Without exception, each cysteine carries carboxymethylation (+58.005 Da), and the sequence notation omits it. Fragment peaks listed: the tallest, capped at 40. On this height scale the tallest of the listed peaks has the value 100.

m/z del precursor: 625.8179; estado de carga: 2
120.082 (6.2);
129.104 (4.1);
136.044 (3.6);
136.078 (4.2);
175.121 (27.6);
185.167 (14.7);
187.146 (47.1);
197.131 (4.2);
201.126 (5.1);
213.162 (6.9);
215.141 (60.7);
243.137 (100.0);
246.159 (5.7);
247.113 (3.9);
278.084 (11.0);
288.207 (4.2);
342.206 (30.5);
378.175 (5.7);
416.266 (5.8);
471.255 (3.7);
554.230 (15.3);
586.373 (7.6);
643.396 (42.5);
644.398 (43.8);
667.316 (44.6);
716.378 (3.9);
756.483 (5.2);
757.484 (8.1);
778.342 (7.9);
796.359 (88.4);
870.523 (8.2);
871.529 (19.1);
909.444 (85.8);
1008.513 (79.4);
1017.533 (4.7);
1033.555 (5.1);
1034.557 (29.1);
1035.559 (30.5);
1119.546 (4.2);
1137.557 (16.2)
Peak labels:
175.12 y1 +R
554.23 y4 +M[+31.9898]TD
667.32 y5 +I
796.36 y6 +E
909.44 y7 +I
1008.51 y8 +V
1137.56 y9 +E
243.14 b2 +IE
342.21 b3 +V
778.34 y6-H2O
1119.55 y9-H2O
215.14 a2
185.17 internal VI-CO
213.16 internal VI
378.18 internal IM[+31.9898]T
Suggested sequence: IEVIEIM[+31.9898]TDR
Certainty: 85%
Modifications: dioxidation on M7 | Monoisotopic mass: 1249.6224 Da | Precursor mass error: -0.9 ppm | Share of listed intensity explained: 65% | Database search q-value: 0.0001 | Observed mass: 1249.621 Da | Residues whose order the peaks leave open: M7-D9

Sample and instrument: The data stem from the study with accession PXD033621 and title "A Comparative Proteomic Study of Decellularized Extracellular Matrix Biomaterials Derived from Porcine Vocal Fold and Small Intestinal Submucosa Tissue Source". Organism of origin: Sus scrofa. The study compares the proteomes of decellularized extracellular matrix (dECM) biomaterials from two porcine tissue sources. Native vocal fold tissue, vocal fold dECM, and a commercial small intestinal submucosa dECM were each analysed in six runs. Sample conditions: material: small intestinal submucosa; treatment: decellularized (commercial). Digestion was done with trypsin. Mass spectrometer: Orbitrap Fusion.